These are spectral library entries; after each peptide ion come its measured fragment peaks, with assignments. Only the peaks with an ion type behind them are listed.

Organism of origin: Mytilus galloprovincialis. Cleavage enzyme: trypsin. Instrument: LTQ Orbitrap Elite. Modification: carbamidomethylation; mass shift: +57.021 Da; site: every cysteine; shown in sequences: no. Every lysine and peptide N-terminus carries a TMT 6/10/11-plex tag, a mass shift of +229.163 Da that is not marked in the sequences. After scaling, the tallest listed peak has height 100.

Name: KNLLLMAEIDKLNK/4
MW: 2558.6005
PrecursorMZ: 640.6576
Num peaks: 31
230.170 100 cleaved tag
294.218 5 b1(2+)
316.167 4 internal LMA
332.127 3 internal MAE
376.276 14 y1
473.291 5 y2-17
490.319 27 y2
538.342 3 y5(2+)
587.425 4 b1
603.403 21 y3
659.407 3 y7(2+)
673.475 14 a2
701.471 37 b2
715.414 3 internal EIDK
786.554 75 a3
814.558 74 b3
899.643 30 a4
921.561 3 y12-17(2+)
927.634 77 b4
960.653 36 y4
1040.716 66 b5
1075.679 4 y5
1171.760 26 b6
1188.776 10 y6
1242.799 15 b7
1371.810 4 y8-17
1371.844 24 b8
1388.831 9 y8
1519.891 17 y9
1599.941 12 b10
1632.965 4 y10
Match confidence: 0.99

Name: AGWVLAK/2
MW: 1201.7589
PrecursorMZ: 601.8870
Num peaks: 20
159.092 11 immonium W
230.170 100 cleaved tag
273.212 23 a1
301.207 24 b1
330.234 8 y4(2+)
343.176 4 internal GWV
358.229 29 b2
376.275 25 y1
447.312 27 y2
516.313 39 a3
544.308 59 b3
560.396 33 y3
615.381 15 a4
643.376 46 b4
659.464 18 y4
728.463 3 a5
756.459 20 b5
827.499 8 b6
902.568 8 y6
1202.765 25 parent
Match confidence: 0.99

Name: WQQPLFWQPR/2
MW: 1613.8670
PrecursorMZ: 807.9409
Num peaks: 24
101.070 6 immonium Q
120.081 14 immonium F
158.092 8 y1-17
175.119 9 y1
230.170 100 cleaved tag
255.145 24 y2-17
272.172 21 y2
339.202 4 internal QPL
358.212 13 internal PLF
388.254 16 a1
400.231 5 y3
416.249 22 b1
516.315 7 a2
544.309 25 b2
586.307 6 y4
644.370 11 a3
672.367 54 b3
733.377 6 y5
854.507 6 a5
882.502 17 b5
943.514 24 y7
1001.575 6 a6
1029.571 8 b6
1199.630 17 y9
Match confidence: 0.99

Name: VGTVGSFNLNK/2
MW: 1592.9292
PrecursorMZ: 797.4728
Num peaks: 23
120.081 8 immonium F
230.170 100 cleaved tag
301.244 16 a1
329.238 10 b1
376.275 11 y1
386.260 9 b2
459.313 8 a3
469.296 3 b3-18
487.308 11 b3
490.317 8 y2
558.383 6 a4
586.375 5 b4
603.402 4 y3
643.399 8 b5
702.435 3 a6
717.444 5 y4
730.429 8 b6
849.500 5 a7
877.493 4 b7
963.545 3 a8
991.546 9 b8
1008.561 6 y7
1107.631 4 y8
Match confidence: 0.99